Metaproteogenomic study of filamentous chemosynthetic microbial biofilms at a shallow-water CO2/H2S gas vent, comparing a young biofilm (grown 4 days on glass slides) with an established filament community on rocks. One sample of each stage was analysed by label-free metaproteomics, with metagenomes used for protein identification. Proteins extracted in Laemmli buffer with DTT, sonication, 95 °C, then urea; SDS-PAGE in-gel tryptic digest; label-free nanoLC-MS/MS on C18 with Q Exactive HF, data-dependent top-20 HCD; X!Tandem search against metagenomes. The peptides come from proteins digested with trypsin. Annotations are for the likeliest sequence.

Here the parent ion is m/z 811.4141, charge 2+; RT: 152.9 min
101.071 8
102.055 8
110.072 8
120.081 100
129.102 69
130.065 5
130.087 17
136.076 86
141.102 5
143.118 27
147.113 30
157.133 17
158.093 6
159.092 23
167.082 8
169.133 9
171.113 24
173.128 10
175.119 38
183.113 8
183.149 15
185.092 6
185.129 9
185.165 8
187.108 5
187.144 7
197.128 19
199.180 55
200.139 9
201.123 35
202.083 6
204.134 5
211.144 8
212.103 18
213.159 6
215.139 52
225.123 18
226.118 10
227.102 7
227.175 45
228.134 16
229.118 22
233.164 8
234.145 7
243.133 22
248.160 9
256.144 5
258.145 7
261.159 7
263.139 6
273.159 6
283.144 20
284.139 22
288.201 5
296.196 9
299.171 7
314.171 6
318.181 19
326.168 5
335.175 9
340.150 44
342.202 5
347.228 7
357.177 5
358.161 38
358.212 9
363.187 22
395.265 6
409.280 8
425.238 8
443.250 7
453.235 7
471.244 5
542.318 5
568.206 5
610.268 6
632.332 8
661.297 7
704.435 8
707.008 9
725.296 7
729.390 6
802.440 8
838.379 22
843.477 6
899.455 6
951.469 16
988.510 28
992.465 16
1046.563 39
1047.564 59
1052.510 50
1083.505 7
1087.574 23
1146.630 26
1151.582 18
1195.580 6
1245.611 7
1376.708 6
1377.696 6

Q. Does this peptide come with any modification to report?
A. Yes; oxidation on M10.

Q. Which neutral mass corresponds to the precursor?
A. Result 1620.814 Da; calc: (m/z − 1.00728) × 2.

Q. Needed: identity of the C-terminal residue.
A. K (lysine).

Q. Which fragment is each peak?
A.
147.11  y1
204.13  y2
335.18  y3
610.27  y5
725.30  y6
838.38  y7
951.47  y8
1052.51  y9
1151.58  y10
243.13  b2
358.16  b3
471.24  b4
129.10  y1-H2O
130.09  y1-NH3
187.11  y2-NH3
661.30  y6-CH4SO
988.51  y9-CH4SO
1087.57  y10-CH4SO
225.12  b2-H2O
340.15  b3-H2O
453.24  b4-H2O
102.06  a1
215.14  a2
443.25  a4
342.20  int(LDI)
101.07  Q immonium

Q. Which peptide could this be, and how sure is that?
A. ELDIVTLLDM(ox)QMGK (95%)